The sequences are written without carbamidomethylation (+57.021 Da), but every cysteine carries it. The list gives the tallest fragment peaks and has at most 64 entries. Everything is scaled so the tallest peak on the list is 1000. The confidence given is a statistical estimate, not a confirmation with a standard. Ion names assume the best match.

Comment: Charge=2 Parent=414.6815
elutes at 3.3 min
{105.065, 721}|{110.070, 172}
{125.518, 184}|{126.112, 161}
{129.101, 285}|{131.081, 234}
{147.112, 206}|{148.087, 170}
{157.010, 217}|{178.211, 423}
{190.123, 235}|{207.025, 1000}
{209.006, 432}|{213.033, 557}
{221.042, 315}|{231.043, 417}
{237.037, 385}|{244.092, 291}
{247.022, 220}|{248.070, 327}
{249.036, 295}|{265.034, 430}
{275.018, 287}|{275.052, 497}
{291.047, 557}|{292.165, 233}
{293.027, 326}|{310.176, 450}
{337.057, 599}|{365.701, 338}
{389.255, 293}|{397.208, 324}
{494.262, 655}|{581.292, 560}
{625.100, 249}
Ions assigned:
- 129.101: y1-18
- 147.112: y1
- 248.070: b2
- 292.165: y2-18
- 310.176: y2
- 397.208: y3
- 494.262: y4
- 581.292: y5
Proposed peptides:
1. SCSPSYK (99%)
Mods: only the fixed ones
Molecular formula: C34H53N9O13S
Share of listed intensity explained: 23%
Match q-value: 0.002

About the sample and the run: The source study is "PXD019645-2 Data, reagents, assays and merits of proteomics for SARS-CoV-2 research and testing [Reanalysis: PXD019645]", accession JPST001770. The proteins underwent trypsin digestion. Data were collected on Orbitrap Fusion Lumos.